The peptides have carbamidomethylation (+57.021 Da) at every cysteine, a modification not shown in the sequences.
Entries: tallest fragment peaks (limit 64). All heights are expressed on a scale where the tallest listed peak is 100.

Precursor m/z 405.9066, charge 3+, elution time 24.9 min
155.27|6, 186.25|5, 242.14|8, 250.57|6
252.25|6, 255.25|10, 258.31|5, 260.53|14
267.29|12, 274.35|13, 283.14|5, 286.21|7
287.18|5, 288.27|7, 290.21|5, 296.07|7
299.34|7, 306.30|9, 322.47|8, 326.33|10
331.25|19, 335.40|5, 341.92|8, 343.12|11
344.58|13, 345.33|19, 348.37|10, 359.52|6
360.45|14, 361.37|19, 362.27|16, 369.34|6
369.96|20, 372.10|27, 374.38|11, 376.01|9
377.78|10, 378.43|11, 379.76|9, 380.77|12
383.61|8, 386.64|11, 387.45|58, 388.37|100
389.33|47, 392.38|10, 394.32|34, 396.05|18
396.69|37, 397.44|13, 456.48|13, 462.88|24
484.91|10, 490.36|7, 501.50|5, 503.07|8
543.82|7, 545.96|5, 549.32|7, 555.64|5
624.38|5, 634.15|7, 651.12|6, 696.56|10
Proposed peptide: TKLLVGTNDVR (very high)
PTMs: none | Formula: C52H94N16O17 | Monoisotopic mass: 1214.6983 Da | Matched intensity: 8% | Cleavages seen: 3 of 10 | Observed mass: 1214.698 Da | Order not shown by the fragments: T1-L4, G6-D9, V10-R11
Peak assignments: y2 274.35, b3-NH3 326.33, y6++ 331.25, y7++ 380.77, b4 456.48, b5 555.64

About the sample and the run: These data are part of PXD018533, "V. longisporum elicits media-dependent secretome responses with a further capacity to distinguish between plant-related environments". Sample organism: Verticillium longisporum. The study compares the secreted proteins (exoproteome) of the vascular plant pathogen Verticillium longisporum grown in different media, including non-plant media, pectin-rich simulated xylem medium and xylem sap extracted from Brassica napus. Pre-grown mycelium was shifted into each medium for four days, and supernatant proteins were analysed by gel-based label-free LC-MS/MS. Proteins were subjected to digestion with trypsin. These are CID spectra acquired on LTQ Orbitrap Velos. Fragments were measured at unit resolution, so match them within 0.5 m/z.